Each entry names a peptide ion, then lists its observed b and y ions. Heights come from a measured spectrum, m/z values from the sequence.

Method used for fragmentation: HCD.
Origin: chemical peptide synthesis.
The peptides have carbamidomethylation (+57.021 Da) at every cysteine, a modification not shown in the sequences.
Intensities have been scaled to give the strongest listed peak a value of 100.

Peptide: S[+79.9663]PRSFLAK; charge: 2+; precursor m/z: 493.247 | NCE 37
147.113 (100) (y(1)),
218.150 (51) (y(2)),
409.748 (42) (y(7)++),
565.334 (6) (y(5)),
655.260 (13) (b(5)),
768.344 (5) (b(6)),
839.381 (3) (b(7))

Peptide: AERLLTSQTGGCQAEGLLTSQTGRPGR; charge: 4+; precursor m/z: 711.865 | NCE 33
175.119 (7) (y(1)),
201.087 (4) (b(2)),
329.193 (19) (y(3)),
342.706 (3) (b(6)++),
357.188 (10) (b(3)),
386.222 (3) (b(7)++),
429.731 (5) (y(8)++),
450.251 (2) (b(8)++),
470.272 (9) (b(4)),
480.254 (15) (y(9)++),
500.775 (4) (b(9)++),
536.797 (26) (y(10)++),
542.316 (3) (y(5)),
557.796 (3) (b(11)++),
577.625 (2) (y(16)+++),
583.356 (32) (b(5)),
593.339 (11) (y(11)++),
621.849 (86) (y(12)++),
643.363 (2) (y(6)),
684.404 (26) (b(6)),
686.371 (75) (y(13)++),
721.889 (100) (y(14)++),
737.359 (3) (b(14)++),
771.422 (20) (y(7)),
785.918 (43) (y(15)++),
858.454 (4) (y(8)),
865.934 (18) (y(16)++),
882.124 (1) (y(25)+++),
894.445 (29) (y(17)++),
899.495 (28) (b(8)),
922.955 (58) (y(18)++),
943.475 (4) (b(18)++),
959.502 (4) (y(9)),
973.479 (37) (y(19)++),
1000.542 (9) (b(9)),
1037.508 (3) (y(20)++),
1057.564 (8) (b(10)),
1072.586 (2) (y(10)),
1114.585 (13) (b(11)),
1242.691 (1) (y(12)),
1274.616 (3) (b(12))

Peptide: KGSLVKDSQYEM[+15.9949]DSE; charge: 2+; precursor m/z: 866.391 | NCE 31
148.060 (17) (y(1)),
186.124 (12) (b(2)),
235.092 (32) (y(2)),
273.156 (8) (b(3)),
386.240 (23) (b(4)),
485.308 (70) (b(5)),
497.155 (40) (y(4)),
613.403 (29) (b(6)),
618.317 (31) (b(11)++),
626.197 (11) (y(5)),
691.835 (26) (b(12)++),
728.430 (24) (b(7)),
749.348 (100) (b(13)++),
789.261 (17) (y(6)),
792.864 (40) (b(14)++),
815.462 (19) (b(8)),
943.521 (50) (b(9)),
1106.584 (55) (b(10)),
1235.627 (53) (b(11)),
1247.473 (22) (y(10)),
1382.662 (9) (b(12))

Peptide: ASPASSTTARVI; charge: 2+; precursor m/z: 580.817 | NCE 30
159.076 (6) (b(2)),
256.129 (10) (b(3)),
327.166 (4) (b(4)),
414.198 (2) (b(5)),
501.783 (100) (y(10)++),
545.299 (3) (y(11)++),
559.356 (5) (y(5)),
660.404 (7) (y(6)),
747.436 (13) (y(7)),
834.468 (34) (y(8)),
905.505 (13) (y(9)),
1002.558 (8) (y(10))

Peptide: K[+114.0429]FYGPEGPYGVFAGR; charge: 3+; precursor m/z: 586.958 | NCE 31
175.119 (4) (y(1)),
225.627 (3) (y(4)++),
232.140 (6) (y(2)),
303.178 (16) (y(3)),
354.179 (1) (b(5)++),
390.214 (6) (b(2)),
418.701 (2) (b(6)++),
433.730 (30) (y(8)++),
450.246 (64) (y(4)),
462.240 (6) (y(9)++),
495.738 (3) (b(8)++),
549.314 (25) (y(5)),
553.277 (11) (b(3)),
575.288 (5) (y(11)++),
603.799 (5) (y(12)++),
605.780 (2) (b(10)++),
606.336 (100) (y(6)),
610.298 (26) (b(4)),
707.351 (2) (b(5)),
769.399 (47) (y(7)),
836.394 (13) (b(6)),
866.452 (20) (y(8)),
893.415 (41) (b(7)),
923.473 (15) (y(9)),
990.468 (1) (b(8)),
1052.516 (4) (y(10)),
1153.531 (2) (b(9)),
1210.553 (6) (b(10)),
1309.621 (1) (b(11))

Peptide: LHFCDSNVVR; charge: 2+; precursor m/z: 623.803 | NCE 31
175.119 (9) (y(1)),
251.150 (86) (b(2)),
274.187 (2) (y(2)),
398.219 (18) (b(3)),
487.299 (1) (y(4)),
558.249 (3) (b(4)),
567.261 (58) (y(9)++),
574.331 (18) (y(5)),
673.276 (2) (b(5)),
689.358 (9) (y(6)),
849.388 (34) (y(7)),
874.351 (1) (b(7)),
973.420 (2) (b(8)),
996.457 (100) (y(8))

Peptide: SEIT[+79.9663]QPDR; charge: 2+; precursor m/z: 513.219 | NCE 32
175.119 (27) (y(1)),
217.082 (100) (b(2)),
290.146 (4) (y(2)),
330.166 (7) (b(3)),
387.199 (99) (y(3)),
405.181 (4) (y(6)++),
515.257 (27) (y(4)),
696.271 (6) (y(5)),
809.355 (6) (y(6))

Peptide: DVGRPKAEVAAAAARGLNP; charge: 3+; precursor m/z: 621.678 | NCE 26
116.071 (37) (y(1)),
215.103 (10) (b(2)),
230.114 (12) (y(2)),
400.219 (2) (y(4)),
427.230 (7) (b(8)++),
428.225 (10) (b(4)),
476.764 (21) (b(9)++),
512.283 (35) (b(10)++),
547.801 (34) (b(11)++),
556.320 (4) (y(5)),
570.312 (1) (y(12)++),
583.320 (100) (b(12)++),
618.838 (15) (b(13)++),
627.357 (20) (y(6)),
653.373 (3) (b(6)),
654.357 (7) (b(14)++),
698.394 (34) (y(7)),
724.410 (4) (b(7)),
732.408 (8) (b(15)++),
760.918 (4) (b(16)++),
769.432 (41) (y(8)),
796.455 (4) (y(16)++),
817.460 (41) (b(17)++),
824.966 (5) (y(17)++),
840.469 (38) (y(9)),
853.453 (6) (b(8)),
874.500 (81) (y(18)++),
911.506 (23) (y(10)),
952.521 (4) (b(9)),
1010.574 (2) (y(11)),
1023.558 (2) (b(10))

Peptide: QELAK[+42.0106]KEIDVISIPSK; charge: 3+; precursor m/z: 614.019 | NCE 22
147.113 (5) (y(1)),
234.145 (2) (y(2)),
258.108 (18) (b(2)),
322.703 (11) (y(6)++),
331.198 (58) (y(3)),
371.193 (6) (b(3)),
372.237 (7) (y(7)++),
429.750 (3) (y(8)++),
435.240 (6) (b(7)++),
444.282 (16) (y(4)),
486.292 (5) (y(9)++),
491.782 (17) (b(8)++),
531.314 (81) (y(5)),
549.295 (24) (b(9)++),
598.830 (34) (b(10)++),
644.398 (100) (y(6)),
655.372 (9) (b(11)++),
698.888 (3) (b(12)++),
699.914 (18) (y(12)++),
735.432 (29) (y(13)++),
743.466 (37) (y(7)),
755.430 (2) (b(13)++),
791.974 (44) (y(14)++),
856.496 (3) (y(15)++),
858.493 (63) (y(8)),
869.473 (5) (b(7)),
971.577 (9) (y(9)),
1097.584 (2) (b(9)),
1100.620 (2) (y(10)),
1196.652 (2) (b(10))